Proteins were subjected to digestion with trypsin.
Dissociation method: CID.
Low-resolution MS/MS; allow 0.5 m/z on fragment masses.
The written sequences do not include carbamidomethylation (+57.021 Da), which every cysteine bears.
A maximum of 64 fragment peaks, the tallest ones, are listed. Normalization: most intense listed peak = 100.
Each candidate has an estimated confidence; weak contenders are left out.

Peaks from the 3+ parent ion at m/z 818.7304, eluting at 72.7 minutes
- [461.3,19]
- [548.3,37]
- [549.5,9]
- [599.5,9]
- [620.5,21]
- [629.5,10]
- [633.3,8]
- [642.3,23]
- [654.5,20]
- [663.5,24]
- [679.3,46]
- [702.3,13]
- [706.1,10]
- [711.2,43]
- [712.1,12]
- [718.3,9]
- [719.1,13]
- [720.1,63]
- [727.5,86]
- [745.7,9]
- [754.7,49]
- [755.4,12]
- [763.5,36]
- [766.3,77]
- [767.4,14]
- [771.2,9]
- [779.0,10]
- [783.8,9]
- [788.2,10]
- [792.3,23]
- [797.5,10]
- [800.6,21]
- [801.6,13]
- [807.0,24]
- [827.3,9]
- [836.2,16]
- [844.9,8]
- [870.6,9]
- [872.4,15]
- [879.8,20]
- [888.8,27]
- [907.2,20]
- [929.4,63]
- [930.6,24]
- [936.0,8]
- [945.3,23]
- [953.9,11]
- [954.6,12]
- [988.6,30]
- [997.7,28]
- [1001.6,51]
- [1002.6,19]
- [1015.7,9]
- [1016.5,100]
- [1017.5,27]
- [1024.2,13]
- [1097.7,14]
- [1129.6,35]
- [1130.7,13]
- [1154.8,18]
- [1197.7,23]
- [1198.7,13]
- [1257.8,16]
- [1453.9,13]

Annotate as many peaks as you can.
y4 (461.3) | y5 (548.3) | y6 (679.3) | y7 (766.3) | y8 (929.4) | y9 (1016.5) | y10 (1129.6) | y11 (1257.8) | y11^2 (629.5) | y13 (1453.9) | y13^2 (727.5) | y16^2 (907.2) | b6 (642.3) | b8 (872.4) | b9 (1001.6) | b11 (1197.7) | b11^2 (599.5) | b12^2 (663.5) | b13^2 (720.1) | b14^2 (763.5) | b15^2 (844.9) | b16^2 (888.8) | b17^2 (953.9) | b18^2 (997.7) | y11-H2O^2 (620.5) | b12-H2O^2 (654.5) | b14-H2O^2 (754.7) | b15-H2O^2 (836.2) | b18-H2O^2 (988.6) | b19-H2O^2 (1024.2) | b21^2 or y21-H2O^2 (1154.8) | y7+i (767.4) | y8+i (930.6) | b9+i (1002.6) | y9+i (1017.5) | y10+i (1130.7) | b11+i (1198.7)

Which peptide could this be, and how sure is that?
KNTQGIETEPVQLSYSMSAQDK
Est. probability: 0.99
Also possible: none found

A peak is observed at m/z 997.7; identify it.
The ion observed at m/z 997.7 is b18^2. It represents the first 18 residues (KNTQGIETEPVQLSYSMS), charge 2+.

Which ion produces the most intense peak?
m/z 1016.5 is identified as y9, representing the last 9 residues (SYSMSAQDK), charge 1+.